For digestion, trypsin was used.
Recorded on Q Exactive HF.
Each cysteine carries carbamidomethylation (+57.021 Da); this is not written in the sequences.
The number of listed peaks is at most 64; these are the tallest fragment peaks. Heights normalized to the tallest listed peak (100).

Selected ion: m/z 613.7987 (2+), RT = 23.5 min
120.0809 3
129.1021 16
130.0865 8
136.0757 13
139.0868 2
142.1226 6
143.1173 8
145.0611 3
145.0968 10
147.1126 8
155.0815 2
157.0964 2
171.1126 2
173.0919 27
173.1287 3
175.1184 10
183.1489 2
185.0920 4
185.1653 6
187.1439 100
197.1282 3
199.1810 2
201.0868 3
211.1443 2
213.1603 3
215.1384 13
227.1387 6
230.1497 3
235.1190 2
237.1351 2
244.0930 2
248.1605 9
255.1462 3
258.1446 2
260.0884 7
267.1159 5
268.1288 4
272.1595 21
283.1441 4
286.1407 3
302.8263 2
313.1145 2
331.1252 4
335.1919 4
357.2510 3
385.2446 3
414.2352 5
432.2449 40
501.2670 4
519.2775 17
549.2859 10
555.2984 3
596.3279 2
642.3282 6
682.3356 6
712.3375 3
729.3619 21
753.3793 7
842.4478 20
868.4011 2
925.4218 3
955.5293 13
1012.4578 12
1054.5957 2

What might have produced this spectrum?
  TLSGDAYSPSTK - 0.99

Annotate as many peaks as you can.
129.10 (y1-H2O), 130.09 (y1-NH3), 136.08 (Y immonium), 145.06 (internal-SG), 147.11 (y1), 157.10 (internal-SP-CO), 185.09 (internal-SP), 187.14 (a2), 197.13 (b2-H2O), 215.14 (b2), 230.15 (y2-H2O), 244.09 (internal-GDA), 248.16 (y2), 258.14 (internal-LSG), 260.09 (internal-SGD), 268.13 (internal-PST-H2O), 286.14 (internal-PST), 331.13 (internal-SGDA), 335.19 (y3), 414.24 (y4-H2O), 432.24 (y4), 501.27 (y5-H2O), 519.28 (y5), 682.34 (y6), 753.38 (y7), 868.40 (y8), 925.42 (y9), 1012.46 (y10)
Probable second peptide in the scan: TAVIISSGSHVR, charge 2, m/z 613.85; its peaks: 173.09 (b2), 175.12 (y1), 272.16 (b3), 385.24 (b4), 555.30 (y5), 642.33 (y6), 729.36 (y7), 842.45 (y8), 955.53 (y9), 1054.60 (y10)